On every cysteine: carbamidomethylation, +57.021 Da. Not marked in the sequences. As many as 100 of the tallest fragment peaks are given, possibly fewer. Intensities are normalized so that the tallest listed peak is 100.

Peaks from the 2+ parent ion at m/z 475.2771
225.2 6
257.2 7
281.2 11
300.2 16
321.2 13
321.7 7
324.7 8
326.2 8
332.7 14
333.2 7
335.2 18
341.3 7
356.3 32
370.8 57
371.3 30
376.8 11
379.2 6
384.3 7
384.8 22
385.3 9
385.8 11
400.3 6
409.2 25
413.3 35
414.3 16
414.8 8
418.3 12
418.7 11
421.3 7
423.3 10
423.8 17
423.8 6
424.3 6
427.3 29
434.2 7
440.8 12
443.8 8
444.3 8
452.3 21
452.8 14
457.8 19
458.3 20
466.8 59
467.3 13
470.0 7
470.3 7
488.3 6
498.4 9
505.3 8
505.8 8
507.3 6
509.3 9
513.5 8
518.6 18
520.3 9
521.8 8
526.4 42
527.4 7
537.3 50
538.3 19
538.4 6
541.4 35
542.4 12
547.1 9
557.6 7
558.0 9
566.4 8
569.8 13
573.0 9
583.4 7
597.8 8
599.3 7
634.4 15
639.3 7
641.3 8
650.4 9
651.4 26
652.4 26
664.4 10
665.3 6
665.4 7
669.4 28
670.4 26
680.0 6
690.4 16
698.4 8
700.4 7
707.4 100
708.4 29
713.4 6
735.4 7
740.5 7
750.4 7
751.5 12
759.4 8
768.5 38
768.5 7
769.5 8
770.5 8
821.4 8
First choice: NKGIKQVY [almost certain, 99%]
Chemical formula: C43H72N12O12 | Precursor mass error: +0.4 ppm | Explained intensity: 34% | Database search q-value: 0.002 | Taxon: Homo sapiens | Neutral mass: 948.540 Da
Interpreted peaks: 281.2 y2; 409.2 y3; 537.3 y4; 650.4 y5; 707.4 y6; 418.3 y7²⁺; 300.2 b3; 413.3 b4; 541.4 b5; 669.4 b6; 768.5 b7; 520.3 y4-NH3; 690.4 y6-NH3; 225.2 b2-H2O; 651.4 b6-H2O; 750.4 b7-H2O; 751.5 b7-NH3; 740.5 a7; 538.3 y4 13C; 542.4 b5 13C; 708.4 y6 13C

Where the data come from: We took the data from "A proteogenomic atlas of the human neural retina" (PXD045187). The analysed material came from Homo sapiens. Proteogenomic atlas of the healthy human neural retina, combining long-read RNA sequencing, whole-genome sequencing and shotgun proteomics to find novel transcript and protein isoforms. Neural retina from three donors without visual impairment was digested with several proteases to maximise coverage and searched against a custom database of predicted novel open reading frames. Retina homogenised, reduced/alkylated, in-solution digestion with trypsin, chymotrypsin or LysC+AspN; Evosep One C18 (30 samples/day), timsTOF Pro 2, positive mode dda-PASEF. Recorded for this sample: material: neural retina; clinical group: healthy (no visual impairment). Proteins were digested with chymotrypsin. The experiment used timsTOF Pro 2 as its mass spectrometer. Fragment masses are of low resolution, good to about 0.5 m/z.